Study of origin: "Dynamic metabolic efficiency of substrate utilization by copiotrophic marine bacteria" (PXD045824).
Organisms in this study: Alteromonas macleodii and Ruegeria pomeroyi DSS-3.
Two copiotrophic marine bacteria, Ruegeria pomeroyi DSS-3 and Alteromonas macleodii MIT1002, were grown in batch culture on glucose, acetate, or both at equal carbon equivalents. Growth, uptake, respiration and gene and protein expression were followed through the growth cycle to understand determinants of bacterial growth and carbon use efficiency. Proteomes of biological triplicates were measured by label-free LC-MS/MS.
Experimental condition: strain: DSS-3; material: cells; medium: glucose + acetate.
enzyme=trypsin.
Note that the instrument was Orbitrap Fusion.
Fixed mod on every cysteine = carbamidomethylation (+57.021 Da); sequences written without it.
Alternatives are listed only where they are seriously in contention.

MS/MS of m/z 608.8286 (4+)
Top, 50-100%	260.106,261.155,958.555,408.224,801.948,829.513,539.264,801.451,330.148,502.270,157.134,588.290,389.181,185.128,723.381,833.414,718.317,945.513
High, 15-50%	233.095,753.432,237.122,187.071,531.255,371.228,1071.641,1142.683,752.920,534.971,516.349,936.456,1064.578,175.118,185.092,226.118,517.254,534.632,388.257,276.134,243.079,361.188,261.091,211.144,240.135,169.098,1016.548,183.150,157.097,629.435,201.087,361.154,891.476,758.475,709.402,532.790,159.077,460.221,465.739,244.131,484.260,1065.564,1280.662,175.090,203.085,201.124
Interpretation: MEKIPMTPSGFAALEAELKQLK (confident)
Monoisotopic mass: 2431.2855 Da
Backbone bonds with an ion: 14 of 21
Protein: Transcription elongation factor GreA (greA, Q5LXA4)
Location: 1-22
Taxon: Ruegeria pomeroyi
Neutral mass: 2431.285 Da
Order not fixed by the main ion series: M1-E2, P5-T7, G10-A12, Q20-K22
Identified fragments: y8 958.555 | y15++ isotope 801.948 | y7 829.513 | y15++ 801.451 | int PMT 330.148 | b4 502.270 | b3 389.181 | a2 233.095 | int PSGFAA 531.255 | y3-NH3 371.228 | y9 1071.641 | y10 1142.683 | y14++ 752.920 | y15+++ isotope 534.971 | y4 516.349 | y15+++ 534.632 | y3 388.257 | int GFA 276.134 | b2-H2O 243.079 | a3 361.188 | b2 261.091 | y5 629.435 | y6 758.475 | y13++ 709.402 | int PSGFA 460.221 | b4-H2O 484.260
Likely also present: MQTYAGPALAAHVIDPAIAMFNK, 4+, precursor 608.31. Ions: b2 260.106 | y2 261.155 | b3 361.154 | y3 408.224 | y4 539.264 | y6 723.381 | y8 891.476